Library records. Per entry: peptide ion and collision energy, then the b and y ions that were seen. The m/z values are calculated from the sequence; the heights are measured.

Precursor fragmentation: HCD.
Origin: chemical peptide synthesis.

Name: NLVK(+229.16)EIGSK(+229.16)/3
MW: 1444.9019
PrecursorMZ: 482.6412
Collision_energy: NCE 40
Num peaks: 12
228.13 250 b2
327.20 90 b3
342.73 20 b4²⁺
376.28 549 y1
463.31 150 y2
520.33 999 y3
560.36 270 y6²⁺
609.89 120 y7²⁺
633.41 180 y4
684.46 30 b4
762.46 110 y5
813.50 70 b5

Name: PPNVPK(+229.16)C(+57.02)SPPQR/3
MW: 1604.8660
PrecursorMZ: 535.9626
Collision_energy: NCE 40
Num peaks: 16
175.12 240 y1
195.11 50 b2
303.18 10 y2
309.16 130 b3
400.23 70 y3
408.22 40 b4
497.28 180 y4
551.31 70 y7²⁺
555.30 30 b8²⁺
584.32 70 y5
599.83 999 y8²⁺
649.37 170 y9²⁺
706.39 170 y10²⁺
744.35 70 y6
754.91 210 y11²⁺
1198.66 110 y8

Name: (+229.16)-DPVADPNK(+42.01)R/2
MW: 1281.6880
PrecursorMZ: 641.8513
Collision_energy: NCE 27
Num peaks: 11
175.12 20 y1
345.20 220 b1
469.76 10 y8²⁺
541.32 20 b3
554.80 10 b8²⁺
556.32 999 y4
612.36 20 b4
727.38 839 b5
742.38 10 y6
938.51 160 y8
1108.58 10 b8

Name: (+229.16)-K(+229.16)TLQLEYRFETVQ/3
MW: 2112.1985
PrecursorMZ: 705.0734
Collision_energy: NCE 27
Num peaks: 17
147.08 999 y1
246.14 158 y2
294.22 105 b1²⁺
344.74 175 b2²⁺
401.28 824 b3²⁺
465.31 684 b4²⁺
521.85 350 b5²⁺
586.38 947 b6²⁺
667.91 105 b7²⁺
745.96 105 b8²⁺
884.01 280 b10²⁺
934.54 473 b11²⁺
942.47 350 y7
984.07 578 b12²⁺
1071.51 88 y8
1184.59 175 y9
1312.65 140 y10

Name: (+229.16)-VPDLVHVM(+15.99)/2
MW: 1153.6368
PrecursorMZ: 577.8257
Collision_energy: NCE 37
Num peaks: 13
166.05 70 y1
265.12 100 y2
329.24 220 b1
402.18 110 y3
445.77 220 b6²⁺
495.30 30 b7²⁺
501.25 10 y4
541.32 330 b3
614.33 20 y5
654.40 470 b4
753.47 999 b5
826.41 40 y7
890.53 60 b6

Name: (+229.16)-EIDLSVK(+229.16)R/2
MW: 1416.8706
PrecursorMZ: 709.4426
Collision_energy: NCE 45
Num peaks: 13
175.12 889 y1
359.21 759 b1
416.28 180 y5²⁺
472.30 120 b2
530.34 50 y7²⁺
532.38 90 y2
587.32 999 b3
700.41 280 b4
787.44 320 b5
831.56 629 y5
886.51 110 b6
946.59 70 y6
1059.67 180 y7

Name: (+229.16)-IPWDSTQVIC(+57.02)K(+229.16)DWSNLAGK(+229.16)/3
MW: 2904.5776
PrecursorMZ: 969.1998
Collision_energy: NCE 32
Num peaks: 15
343.25 999 b1
376.28 37 y1
433.30 148 y2
504.33 111 y3
731.46 37 y5
741.41 148 b4
818.49 74 y6
818.95 74 y10²⁺
875.49 74 y11²⁺
925.02 37 y12²⁺
951.51 148 b12²⁺
1004.57 111 y7
1083.09 111 y15²⁺
1140.61 37 y16²⁺
1282.17 370 y18²⁺

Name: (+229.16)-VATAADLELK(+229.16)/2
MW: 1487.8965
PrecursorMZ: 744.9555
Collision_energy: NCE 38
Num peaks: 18
329.24 889 b1
376.28 999 y1
400.28 539 b2
489.36 579 y2
501.32 490 b3
572.36 340 b4
618.40 240 y3
643.40 230 b5
731.49 509 y4
758.42 999 b6
846.51 210 y5
871.51 290 b7
917.55 220 y6
988.59 180 y7
1000.55 430 b8
1089.64 190 y8
1113.64 180 b9
1160.67 370 y9

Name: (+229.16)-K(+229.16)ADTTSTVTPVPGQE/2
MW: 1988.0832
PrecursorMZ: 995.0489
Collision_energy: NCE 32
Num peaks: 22
276.12 80 y2
333.14 70 y3
430.19 999 y4
529.26 10 y5
582.34 110 b7²⁺
587.43 40 b1
626.31 70 y6
631.87 160 b8²⁺
658.47 20 b2
682.40 360 b9²⁺
727.36 40 y7
730.92 60 b10²⁺
773.49 100 b3
780.46 120 b11²⁺
874.54 20 b4
975.59 30 b5
1062.62 30 b6
1163.67 60 b7
1262.74 120 b8
1363.78 160 b9
1460.84 10 b10
1559.90 120 b11